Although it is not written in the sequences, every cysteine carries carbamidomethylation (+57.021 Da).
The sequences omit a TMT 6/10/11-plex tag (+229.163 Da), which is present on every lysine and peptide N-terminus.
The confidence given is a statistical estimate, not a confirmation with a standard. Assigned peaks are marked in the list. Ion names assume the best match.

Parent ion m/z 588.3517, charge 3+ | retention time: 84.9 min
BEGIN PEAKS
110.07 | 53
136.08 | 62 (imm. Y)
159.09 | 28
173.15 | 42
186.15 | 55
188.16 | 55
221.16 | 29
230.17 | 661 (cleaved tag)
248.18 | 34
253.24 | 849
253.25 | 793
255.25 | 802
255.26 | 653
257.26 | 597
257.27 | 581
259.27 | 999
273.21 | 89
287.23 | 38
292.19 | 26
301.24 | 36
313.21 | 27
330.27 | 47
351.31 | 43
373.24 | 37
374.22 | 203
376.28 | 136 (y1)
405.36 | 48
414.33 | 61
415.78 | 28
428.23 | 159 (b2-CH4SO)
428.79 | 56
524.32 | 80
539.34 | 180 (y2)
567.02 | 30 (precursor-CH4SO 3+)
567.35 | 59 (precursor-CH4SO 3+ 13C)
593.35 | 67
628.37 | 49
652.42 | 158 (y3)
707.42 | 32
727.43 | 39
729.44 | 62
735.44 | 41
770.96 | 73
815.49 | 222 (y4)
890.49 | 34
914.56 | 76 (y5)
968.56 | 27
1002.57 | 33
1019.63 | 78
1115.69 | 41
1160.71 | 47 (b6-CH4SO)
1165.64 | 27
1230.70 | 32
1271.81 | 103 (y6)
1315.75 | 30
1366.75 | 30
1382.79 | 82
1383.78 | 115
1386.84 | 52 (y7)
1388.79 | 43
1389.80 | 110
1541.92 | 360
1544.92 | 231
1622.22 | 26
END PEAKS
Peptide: M[+15.9949]DKVYLYK (fairly confident, 90%)
Theoretical neutral mass: 1762.0308 Da
Explained intensity: 19%
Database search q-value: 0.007
Observed mass: 1762.033 Da

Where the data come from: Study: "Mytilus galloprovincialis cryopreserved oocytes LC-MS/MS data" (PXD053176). Source organism: Mytilus galloprovincialis. Sample conditions: material: oocytes; multiplexed conditions: seawater control, DMSO 1.5 M, ethylene glycol 1.5 M, each cryoprotectant with flash freezing or monitored slow freezing; fraction: 8. The sample was digested using trypsin. Spectrometer: LTQ Orbitrap Elite.